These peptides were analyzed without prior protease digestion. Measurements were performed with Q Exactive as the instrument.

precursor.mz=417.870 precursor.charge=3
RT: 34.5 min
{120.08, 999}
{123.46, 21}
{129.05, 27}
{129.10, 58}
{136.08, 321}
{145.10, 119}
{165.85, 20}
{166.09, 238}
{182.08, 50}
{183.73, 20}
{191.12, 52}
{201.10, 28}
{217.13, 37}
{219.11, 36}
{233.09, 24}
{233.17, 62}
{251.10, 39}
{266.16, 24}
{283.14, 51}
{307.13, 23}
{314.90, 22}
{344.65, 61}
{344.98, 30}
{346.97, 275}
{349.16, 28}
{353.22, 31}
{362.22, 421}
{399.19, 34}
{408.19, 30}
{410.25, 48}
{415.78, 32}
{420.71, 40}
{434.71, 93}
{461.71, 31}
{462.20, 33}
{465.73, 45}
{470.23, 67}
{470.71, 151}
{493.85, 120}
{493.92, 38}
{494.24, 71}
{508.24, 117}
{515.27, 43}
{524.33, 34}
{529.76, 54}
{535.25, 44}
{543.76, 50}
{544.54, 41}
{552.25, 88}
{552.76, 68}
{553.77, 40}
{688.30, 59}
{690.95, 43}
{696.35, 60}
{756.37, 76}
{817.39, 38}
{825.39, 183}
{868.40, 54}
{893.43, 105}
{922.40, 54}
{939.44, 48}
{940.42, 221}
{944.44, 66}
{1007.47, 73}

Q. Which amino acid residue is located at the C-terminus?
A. Phenylalanine, symbol F.

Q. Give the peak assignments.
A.
  166.09 y1 +F
  756.37 y6
  893.43 y7 +H
  1007.47 y8 +N
  552.76 y9(2+) +P
  944.44 b7
  508.24 b8(2+) +A
  543.76 b9(2+) +A
  219.11 y2-H2O
  399.19 b6-H2O(2+)
  217.13 a2
  349.16 internal PNH
  136.08 imm. Y

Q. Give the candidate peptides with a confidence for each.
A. FPNHYREAAF (very strong, 99%)

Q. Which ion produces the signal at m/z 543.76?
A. The signal at m/z 543.76 corresponds to b9(2+), namely the first 9 residues (FPNHYREAA), charge 2+.

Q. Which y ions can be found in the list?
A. y1, y6, y7, y8 and y9.

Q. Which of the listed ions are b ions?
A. b7, b8 and b9.